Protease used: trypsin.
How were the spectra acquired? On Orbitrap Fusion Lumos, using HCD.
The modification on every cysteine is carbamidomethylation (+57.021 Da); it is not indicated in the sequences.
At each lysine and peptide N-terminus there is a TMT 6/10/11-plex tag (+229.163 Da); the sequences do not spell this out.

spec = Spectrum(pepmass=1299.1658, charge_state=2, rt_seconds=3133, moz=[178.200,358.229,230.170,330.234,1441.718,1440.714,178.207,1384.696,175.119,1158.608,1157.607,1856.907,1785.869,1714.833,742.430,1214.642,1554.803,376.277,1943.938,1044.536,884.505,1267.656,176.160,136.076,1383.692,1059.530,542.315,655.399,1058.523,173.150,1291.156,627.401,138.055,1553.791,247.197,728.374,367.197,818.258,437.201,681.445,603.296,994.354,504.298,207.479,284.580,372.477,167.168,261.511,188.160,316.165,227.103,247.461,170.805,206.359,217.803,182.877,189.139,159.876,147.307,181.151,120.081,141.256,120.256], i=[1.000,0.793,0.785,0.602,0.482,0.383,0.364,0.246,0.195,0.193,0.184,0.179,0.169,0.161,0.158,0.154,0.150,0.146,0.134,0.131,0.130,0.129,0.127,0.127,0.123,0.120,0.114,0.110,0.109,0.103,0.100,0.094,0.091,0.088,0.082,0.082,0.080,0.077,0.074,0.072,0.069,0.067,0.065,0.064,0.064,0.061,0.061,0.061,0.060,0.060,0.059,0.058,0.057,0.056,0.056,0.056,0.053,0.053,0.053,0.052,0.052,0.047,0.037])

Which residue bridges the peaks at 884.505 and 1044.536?
Subtraction gives 160.031, which matches the residue mass of cysteine (C) with carbamidomethylation (160.031).

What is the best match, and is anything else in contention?
QPSLSAACLGPEVTTQYGGLYR
P(correct): 0.99
Runners-up: n/a

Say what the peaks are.
Y immonium	136.08
y1	175.12
cleaved tag	230.17
a1	330.23
b1	358.23
b3	542.32
a4	627.40
b4	655.40
y6	728.37
b5	742.43
b7	884.51
b8	1044.54
y9	1058.52
y9 iso1	1059.53
b10	1214.64
y12	1383.69
y14	1553.79
y14 iso1	1554.80